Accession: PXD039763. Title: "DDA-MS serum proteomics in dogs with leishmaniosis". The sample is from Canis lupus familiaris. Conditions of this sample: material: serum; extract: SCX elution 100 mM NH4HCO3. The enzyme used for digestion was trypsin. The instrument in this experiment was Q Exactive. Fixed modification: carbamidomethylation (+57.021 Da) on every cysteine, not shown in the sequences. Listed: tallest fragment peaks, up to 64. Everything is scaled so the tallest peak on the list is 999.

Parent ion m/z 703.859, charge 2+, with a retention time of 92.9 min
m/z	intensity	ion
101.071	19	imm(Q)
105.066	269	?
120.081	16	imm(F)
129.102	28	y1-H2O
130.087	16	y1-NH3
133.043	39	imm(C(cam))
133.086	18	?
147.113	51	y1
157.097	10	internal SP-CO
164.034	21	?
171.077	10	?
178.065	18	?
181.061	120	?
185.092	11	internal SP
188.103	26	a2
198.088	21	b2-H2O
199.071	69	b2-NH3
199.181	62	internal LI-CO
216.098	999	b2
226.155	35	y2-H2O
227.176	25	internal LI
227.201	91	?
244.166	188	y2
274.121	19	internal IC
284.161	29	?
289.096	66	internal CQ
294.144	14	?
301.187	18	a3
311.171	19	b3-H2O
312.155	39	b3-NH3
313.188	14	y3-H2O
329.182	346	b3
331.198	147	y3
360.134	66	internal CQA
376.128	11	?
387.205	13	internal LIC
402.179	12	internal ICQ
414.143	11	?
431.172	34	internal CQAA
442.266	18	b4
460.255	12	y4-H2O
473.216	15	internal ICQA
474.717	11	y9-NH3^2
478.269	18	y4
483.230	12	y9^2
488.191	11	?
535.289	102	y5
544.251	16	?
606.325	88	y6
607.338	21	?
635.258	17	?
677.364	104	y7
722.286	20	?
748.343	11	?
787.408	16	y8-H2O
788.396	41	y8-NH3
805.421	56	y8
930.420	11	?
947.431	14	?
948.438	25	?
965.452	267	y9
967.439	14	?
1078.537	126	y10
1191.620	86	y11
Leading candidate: SQLICQAAGFSPK 99%
Modified residues: only the fixed ones; Calculated monoisotopic mass: 1405.7024 Da; Matched intensity: 81%; Cleavages seen: 11 of 12; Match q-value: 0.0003; Observed mass: 1405.703 Da